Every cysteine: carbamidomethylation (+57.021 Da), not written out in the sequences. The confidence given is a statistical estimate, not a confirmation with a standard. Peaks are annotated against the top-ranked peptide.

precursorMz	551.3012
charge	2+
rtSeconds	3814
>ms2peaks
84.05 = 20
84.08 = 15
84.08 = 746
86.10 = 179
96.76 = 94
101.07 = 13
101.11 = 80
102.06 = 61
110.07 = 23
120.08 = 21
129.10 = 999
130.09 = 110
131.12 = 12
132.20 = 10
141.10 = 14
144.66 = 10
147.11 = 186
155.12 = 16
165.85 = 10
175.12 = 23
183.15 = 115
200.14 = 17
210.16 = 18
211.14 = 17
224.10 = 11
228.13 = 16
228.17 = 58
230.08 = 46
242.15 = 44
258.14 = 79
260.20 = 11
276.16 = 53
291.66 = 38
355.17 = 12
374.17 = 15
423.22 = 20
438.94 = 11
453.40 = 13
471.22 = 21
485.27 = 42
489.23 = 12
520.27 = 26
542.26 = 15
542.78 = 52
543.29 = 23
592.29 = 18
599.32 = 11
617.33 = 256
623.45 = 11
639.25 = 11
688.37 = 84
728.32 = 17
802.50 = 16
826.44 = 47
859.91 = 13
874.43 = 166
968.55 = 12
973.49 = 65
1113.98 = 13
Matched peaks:
84.05  E-H2O immonium
84.08  K-NH3 immonium
101.11  a1
102.06  E immonium
120.08  F immonium
129.10  y1-H2O
130.09  y1-NH3
147.11  y1
210.16  b2-H2O
211.14  b2-NH3
228.17  b2
258.14  y2-H2O
276.16  y2
291.66  b6^2
374.17  int(PFE)
423.22  y3
471.22  int(PPFE)
485.27  b5
520.27  y4
542.78  precursor-NH3^2
599.32  y5-H2O
617.33  y5
688.37  y6
826.44  b8
874.43  y8
973.49  y9
Proposed peptides:
1. KVGEAPPFEK [99%]
Modified residues: none; Chemical formula: C51H80N12O15; Calculated monoisotopic mass: 1100.5866 Da; Error: +1.1 ppm; Matched intensity: 79%; Bond coverage: 8 of 9; Precursor neutral mass: 1100.588 Da

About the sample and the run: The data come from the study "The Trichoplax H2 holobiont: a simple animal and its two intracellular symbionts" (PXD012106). The sample originates from Trichoplax sp. H2. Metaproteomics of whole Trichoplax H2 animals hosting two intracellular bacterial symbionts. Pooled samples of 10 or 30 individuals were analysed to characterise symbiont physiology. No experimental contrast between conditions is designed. Sample details: material: whole animals. Digestion was done with trypsin. MS instrument: Q Exactive | fragmentation: HCD.